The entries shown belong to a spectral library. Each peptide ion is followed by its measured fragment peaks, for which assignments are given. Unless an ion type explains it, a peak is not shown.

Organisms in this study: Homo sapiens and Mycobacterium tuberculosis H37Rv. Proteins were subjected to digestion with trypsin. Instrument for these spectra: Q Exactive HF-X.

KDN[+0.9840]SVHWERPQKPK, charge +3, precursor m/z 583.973
(101.108,99) [a1]
(110.072,262) [H immonium]
(129.102,999) [y1-H2O]
(130.086,128) [y1-NH3]
(147.113,182) [y1]
(226.119,153) [b2-H2O]
(226.155,201) [y2-H2O]
(227.102,88) [b2-NH3]
(244.129,96) [b2]
(244.165,510) [y2]
(342.130,52) [b3-NH3]
(359.156,90) [b3]
(534.801,75) [y8 2+]
(577.969,162) [parent-H2O 3+]
(578.299,547) [parent-NH3 3+]
(597.372,69) [y5]
(603.330,214) [y9 2+]
(689.830,128) [b11 2+]
(696.381,242) [y11 2+]
(744.889,78) [y12-H2O 2+]
(745.379,113) [y12-NH3 2+]
(802.404,150) [b13 2+]
(802.900,246) [y13-NH3 2+]
(811.409,809) [y13 2+]
(882.515,97) [y7]
(1068.595,169) [y8]
(1378.656,74) [b11]
ID confidence: 99%

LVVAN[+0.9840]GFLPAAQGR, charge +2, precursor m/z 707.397
(101.071,49) [Q immonium]
(120.081,123) [F immonium]
(143.118,70) [internal VA-CO]
(171.113,61) [internal VA]
(175.119,119) [y1]
(185.165,643) [a2]
(213.160,909) [b2]
(312.228,243) [b3]
(320.124,81) [internal N[+0.9840]GF]
(383.266,59) [b4]
(582.301,66) [y6-NH3]
(599.326,999) [y6]
(712.410,296) [y7]
(859.477,155) [y8]
(916.502,423) [y9]
(1031.530,679) [y10]
(1102.566,600) [y11]
(1201.637,291) [y12]
ID confidence: 99%

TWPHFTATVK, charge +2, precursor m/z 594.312
(110.071,431) [H immonium]
(120.081,169) [F immonium]
(129.102,629) [y1-H2O]
(130.086,390) [y1-NH3]
(147.112,572) [y1]
(159.091,106) [W immonium]
(201.123,77) [internal TV]
(207.124,144) [internal PH-CO]
(235.118,739) [internal PH]
(246.181,200) [y2]
(260.139,999) [a2]
(288.134,347) [b2]
(402.223,740) [y7 2+]
(441.744,123) [y8-H2O 2+]
(450.750,669) [y8 2+]
(519.313,220) [y5]
(554.271,140) [internal PHFTA]
(655.320,161) [internal PHFTAT]
(666.381,683) [y6]
(803.440,266) [y7]
(882.482,103) [y8-H2O]
(900.492,808) [y8]
ID confidence: 99%